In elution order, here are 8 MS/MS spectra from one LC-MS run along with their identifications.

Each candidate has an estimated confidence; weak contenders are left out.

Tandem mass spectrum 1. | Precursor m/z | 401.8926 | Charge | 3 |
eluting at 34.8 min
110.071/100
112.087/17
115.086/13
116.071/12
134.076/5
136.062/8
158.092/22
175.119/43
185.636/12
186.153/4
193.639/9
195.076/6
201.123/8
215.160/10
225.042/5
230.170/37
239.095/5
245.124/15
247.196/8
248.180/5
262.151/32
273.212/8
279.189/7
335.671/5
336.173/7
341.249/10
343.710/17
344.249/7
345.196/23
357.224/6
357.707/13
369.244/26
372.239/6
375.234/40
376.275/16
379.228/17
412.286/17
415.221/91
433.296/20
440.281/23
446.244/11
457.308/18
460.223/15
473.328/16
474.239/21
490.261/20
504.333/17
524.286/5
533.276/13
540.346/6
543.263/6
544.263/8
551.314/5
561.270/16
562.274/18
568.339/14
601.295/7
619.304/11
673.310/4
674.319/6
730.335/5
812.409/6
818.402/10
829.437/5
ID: (tmt)-RAQEDISR (0.99)
Intensity explained: 45%
Annotation: {"Imm-R-NH3": 112.09, "y1-NH3": 158.09, "y1": 175.12, "b1++": 193.64, "cleaved tag": 230.17, "y2-NH3": 245.12, "y2": 262.15, "y3-H2O": 357.22, "b4++": 357.71, "y3": 375.23, "b5++": 415.22, "b2-NH3": 440.28, "b2": 457.31, "y4": 490.26, "b3-NH3": 568.34, "y5-H2O": 601.30, "y5": 619.30, "y6-NH3": 730.34, "b5-NH3": 812.41, "y7": 818.40, "b5": 829.44}

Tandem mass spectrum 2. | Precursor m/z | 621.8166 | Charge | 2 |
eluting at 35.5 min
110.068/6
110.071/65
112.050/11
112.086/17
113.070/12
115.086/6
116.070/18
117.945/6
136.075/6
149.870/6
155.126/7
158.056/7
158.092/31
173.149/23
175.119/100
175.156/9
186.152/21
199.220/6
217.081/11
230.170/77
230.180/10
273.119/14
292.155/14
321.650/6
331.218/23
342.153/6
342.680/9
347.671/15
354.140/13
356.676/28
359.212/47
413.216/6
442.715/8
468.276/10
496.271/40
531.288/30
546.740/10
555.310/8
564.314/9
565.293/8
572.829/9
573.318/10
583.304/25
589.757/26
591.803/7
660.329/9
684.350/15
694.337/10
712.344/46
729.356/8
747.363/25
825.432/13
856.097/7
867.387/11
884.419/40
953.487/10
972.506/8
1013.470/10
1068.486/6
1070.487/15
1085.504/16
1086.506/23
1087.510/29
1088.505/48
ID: (tmt)-EHSELQDR (0.99)
Intensity explained: 65%
Annotation: {"Imm-H": 110.07, "Imm-R-NH3": 112.09, "y1-NH3": 158.09, "y1": 175.12, "internal SE": 217.08, "cleaved tag": 230.17, "y2-NH3": 273.12, "a1": 331.22, "b4-H2O++": 347.67, "internal HSE": 354.14, "b4++": 356.68, "b1": 359.21, "b5++": 413.22, "y7++": 442.72, "a2": 468.28, "b2": 496.27, "y4": 531.29, "a3": 555.31, "b3-H2O": 565.29, "b3": 583.30, "y5": 660.33, "a4": 684.35, "b4-H2O": 694.34, "b4": 712.34, "y6-H2O": 729.36, "y6": 747.36, "b5": 825.43, "y7-NH3": 867.39, "y7": 884.42, "b6": 953.49}

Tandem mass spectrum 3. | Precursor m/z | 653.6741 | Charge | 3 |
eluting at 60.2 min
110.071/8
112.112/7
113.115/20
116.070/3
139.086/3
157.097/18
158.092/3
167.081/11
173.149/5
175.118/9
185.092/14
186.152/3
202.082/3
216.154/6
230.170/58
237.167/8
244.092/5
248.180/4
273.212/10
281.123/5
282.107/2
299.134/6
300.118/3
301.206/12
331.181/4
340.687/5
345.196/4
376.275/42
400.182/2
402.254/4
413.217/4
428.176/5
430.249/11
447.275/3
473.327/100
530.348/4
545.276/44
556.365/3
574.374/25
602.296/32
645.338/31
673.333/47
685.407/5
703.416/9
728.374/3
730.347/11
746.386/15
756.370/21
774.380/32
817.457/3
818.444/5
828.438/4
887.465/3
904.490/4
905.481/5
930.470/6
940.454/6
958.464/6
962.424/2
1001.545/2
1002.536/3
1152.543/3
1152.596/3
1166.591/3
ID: (tmt)-AEDGATPSPSNETPK(tmt) (0.99)
Intensity explained: 81%
Annotation: {"internal PS-CO": 157.10, "internal PS-H2O": 167.08, "internal PS": 185.09, "internal SN": 202.08, "cleaved tag": 230.17, "y2++": 237.17, "internal NE": 244.09, "a1": 273.21, "internal PSN-H2O": 281.12, "internal PSN": 299.13, "b1": 301.21, "y1": 376.28, "a2": 402.25, "internal PSNE": 428.18, "b2": 430.25, "y2": 473.33, "b3": 545.28, "y3-H2O": 556.37, "y3": 574.37, "b4": 602.30, "a5": 645.34, "b5": 673.33, "y4-H2O": 685.41, "y4": 703.42, "a6": 746.39, "b6-H2O": 756.37, "b6": 774.38, "y5": 817.46, "y6-NH3": 887.47, "y6": 904.49, "a8": 930.47, "b8-H2O": 940.45, "b8": 958.46, "y7": 1001.55}

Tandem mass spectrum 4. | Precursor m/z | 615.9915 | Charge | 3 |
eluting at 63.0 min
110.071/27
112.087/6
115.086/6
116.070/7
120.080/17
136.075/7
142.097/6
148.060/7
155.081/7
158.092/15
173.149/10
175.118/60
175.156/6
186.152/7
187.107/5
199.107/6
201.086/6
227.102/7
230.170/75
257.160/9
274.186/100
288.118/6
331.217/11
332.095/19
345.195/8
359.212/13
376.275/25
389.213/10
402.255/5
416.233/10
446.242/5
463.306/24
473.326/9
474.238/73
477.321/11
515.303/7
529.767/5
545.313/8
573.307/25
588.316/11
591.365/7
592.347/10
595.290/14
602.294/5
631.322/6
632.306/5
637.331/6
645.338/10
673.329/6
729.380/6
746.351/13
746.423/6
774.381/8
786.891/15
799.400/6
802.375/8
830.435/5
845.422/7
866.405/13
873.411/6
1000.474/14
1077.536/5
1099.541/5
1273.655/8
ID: (tmt)-SEEGNVSAPGPESK(tmt) (0.90)
Intensity explained: 19%
Annotation: {"cleaved tag": 230.17, "y1": 376.28, "b2": 446.24, "y2": 463.31, "y3": 592.35, "b4": 632.31, "b5": 746.35, "y5": 746.42, "b6": 845.42}

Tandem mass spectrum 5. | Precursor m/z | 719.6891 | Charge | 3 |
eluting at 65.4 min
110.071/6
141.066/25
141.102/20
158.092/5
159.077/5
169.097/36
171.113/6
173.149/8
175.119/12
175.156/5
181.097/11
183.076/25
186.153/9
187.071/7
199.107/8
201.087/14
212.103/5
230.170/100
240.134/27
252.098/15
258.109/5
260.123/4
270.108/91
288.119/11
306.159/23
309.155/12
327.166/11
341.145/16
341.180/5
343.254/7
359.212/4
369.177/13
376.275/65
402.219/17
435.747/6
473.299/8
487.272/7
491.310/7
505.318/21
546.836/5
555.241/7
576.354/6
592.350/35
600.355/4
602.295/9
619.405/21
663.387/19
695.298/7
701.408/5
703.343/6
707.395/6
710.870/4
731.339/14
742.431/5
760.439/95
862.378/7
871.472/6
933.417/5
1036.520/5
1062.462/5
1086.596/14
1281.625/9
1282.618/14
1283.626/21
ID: (ac)-SASAPAAEGEGTPTQPASEK(tmt) (0.90)
Intensity explained: 71%
Annotation: {"internal AS-H2O": 141.07, "internal AP-CO": 141.10, "internal AS": 159.08, "internal AP": 169.10, "internal TP-CO": 171.11, "internal TP-H2O": 181.10, "b2-H2O": 183.08, "internal EG": 187.07, "internal TP": 199.11, "b2": 201.09, "cleaved tag": 230.17, "internal APA": 240.13, "internal AEG": 258.11, "a3": 260.12, "b3-H2O": 270.11, "b3": 288.12, "internal PTQ-H2O": 309.16, "internal PTQ": 327.17, "b4-H2O": 341.15, "internal PAAE": 369.18, "y1": 376.28, "y6-H2O++": 435.75, "y2": 505.32, "internal PAAEGE": 555.24, "y3": 592.35, "y4": 663.39, "y5-H2O": 742.43, "y5": 760.44, "y6-NH3": 871.47, "y8": 1086.60}

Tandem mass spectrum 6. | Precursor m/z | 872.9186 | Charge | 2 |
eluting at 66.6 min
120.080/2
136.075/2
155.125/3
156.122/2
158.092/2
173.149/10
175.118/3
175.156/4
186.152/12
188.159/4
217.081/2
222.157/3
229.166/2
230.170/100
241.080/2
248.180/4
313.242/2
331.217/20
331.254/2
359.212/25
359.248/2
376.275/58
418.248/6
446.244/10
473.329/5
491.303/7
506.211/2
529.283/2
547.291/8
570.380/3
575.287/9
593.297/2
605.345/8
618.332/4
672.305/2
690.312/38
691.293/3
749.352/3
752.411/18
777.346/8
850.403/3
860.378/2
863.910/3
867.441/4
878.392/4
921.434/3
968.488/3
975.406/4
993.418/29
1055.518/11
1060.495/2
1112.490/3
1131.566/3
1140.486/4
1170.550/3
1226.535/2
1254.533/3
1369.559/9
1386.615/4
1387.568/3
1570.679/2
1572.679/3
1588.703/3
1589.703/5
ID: (tmt)-ESEDSTDFNDK(tmt) (0.99)
Intensity explained: 80%
Annotation: {"Imm-F": 120.08, "internal SE": 217.08, "cleaved tag": 230.17, "a1": 331.22, "b1": 359.21, "y1-NH3": 359.25, "y1": 376.28, "a2": 418.25, "b2": 446.24, "y2": 491.30, "a3": 547.29, "b3": 575.29, "y3": 605.35, "b4-H2O": 672.31, "b4": 690.31, "a5": 749.35, "y4": 752.41, "b5": 777.35, "a6": 850.40, "b6-H2O": 860.38, "p-H2O++": 863.91, "y5": 867.44, "b6": 878.39, "y6": 968.49, "b7-H2O": 975.41, "b7": 993.42, "y7": 1055.52, "a8": 1112.49, "b8": 1140.49, "y8": 1170.55, "a9": 1226.54, "b9": 1254.53, "b10": 1369.56, "y10": 1386.62}

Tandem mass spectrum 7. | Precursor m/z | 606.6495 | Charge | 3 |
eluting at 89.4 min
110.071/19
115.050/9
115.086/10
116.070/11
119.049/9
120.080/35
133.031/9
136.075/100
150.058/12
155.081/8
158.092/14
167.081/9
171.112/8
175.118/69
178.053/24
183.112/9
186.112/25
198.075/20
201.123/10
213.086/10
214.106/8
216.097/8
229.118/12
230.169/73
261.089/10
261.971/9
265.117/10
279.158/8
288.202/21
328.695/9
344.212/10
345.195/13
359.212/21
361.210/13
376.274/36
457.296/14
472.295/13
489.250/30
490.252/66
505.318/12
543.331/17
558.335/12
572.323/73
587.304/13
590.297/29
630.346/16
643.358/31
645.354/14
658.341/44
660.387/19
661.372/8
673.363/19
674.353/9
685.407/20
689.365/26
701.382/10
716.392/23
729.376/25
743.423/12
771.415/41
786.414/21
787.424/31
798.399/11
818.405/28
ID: (tmt)-MEPAASSQAAVEELR (0.99)
Intensity explained: 32%
Annotation: {"y1-NH3": 158.09, "y1": 175.12, "cleaved tag": 230.17, "y2": 288.20, "b1": 361.21, "b2": 490.25, "b3": 587.30, "a4": 630.35, "y5": 645.35, "b4": 658.34, "a5": 701.38, "y6": 716.39, "b5": 729.38, "y7": 787.42, "b6-H2O": 798.40}

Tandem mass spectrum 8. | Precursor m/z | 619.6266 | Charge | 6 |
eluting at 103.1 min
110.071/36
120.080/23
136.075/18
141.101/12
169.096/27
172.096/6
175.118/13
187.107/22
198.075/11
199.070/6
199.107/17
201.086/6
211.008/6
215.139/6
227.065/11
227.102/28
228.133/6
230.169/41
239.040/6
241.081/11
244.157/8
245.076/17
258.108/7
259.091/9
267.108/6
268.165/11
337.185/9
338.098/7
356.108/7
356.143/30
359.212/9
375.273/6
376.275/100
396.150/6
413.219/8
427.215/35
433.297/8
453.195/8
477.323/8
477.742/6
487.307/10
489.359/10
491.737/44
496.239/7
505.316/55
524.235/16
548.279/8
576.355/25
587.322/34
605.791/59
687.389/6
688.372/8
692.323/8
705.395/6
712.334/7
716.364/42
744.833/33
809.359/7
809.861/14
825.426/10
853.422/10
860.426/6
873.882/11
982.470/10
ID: (tmt)-ELDEHELDYDEEVPEEPAPAVQEDEAEK(tmt) (0.99)
Intensity explained: 82%
Annotation: {"Imm-H": 110.07, "Imm-Y": 136.08, "internal PA-CO": 141.10, "internal PA": 169.10, "internal PE-CO": 199.11, "internal EA": 201.09, "internal DE-H2O": 227.07, "internal PE": 227.10, "internal VQ": 228.13, "cleaved tag": 230.17, "internal EE-H2O": 241.08, "y2-H2O++": 244.16, "internal DE": 245.08, "internal QE": 258.11, "internal EE": 259.09, "internal EH": 267.11, "internal PAV": 268.17, "internal PAPA": 337.19, "internal PEE": 356.14, "b1": 359.21, "y1": 376.28, "internal EHE": 396.15, "b5++": 427.22, "internal PEEP": 453.20, "y2-H2O": 487.31, "b6++": 491.74, "y2": 505.32, "internal PEEPA": 524.24, "b7++": 548.28, "y3": 576.36, "b3": 587.32, "b8++": 605.79, "y4-H2O": 687.39, "y4-NH3": 688.37, "y4": 705.40, "b4": 716.36, "b10++": 744.83, "b11++": 809.36, "b11++ isotope": 809.86, "a5": 825.43, "b5": 853.42, "b12++": 873.88, "b6": 982.47}

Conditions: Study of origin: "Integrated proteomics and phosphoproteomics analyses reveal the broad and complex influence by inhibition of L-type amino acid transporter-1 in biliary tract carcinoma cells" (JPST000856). Sample source (organism): Homo sapiens. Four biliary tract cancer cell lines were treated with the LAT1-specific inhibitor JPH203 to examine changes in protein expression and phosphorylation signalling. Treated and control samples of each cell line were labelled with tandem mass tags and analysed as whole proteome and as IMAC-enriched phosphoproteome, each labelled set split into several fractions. Sample conditions: strain: HuCCT1; material: biliary tract cancer cells; extract: whole proteome. The protease used was trypsin. The mass spectrometer was Q Exactive.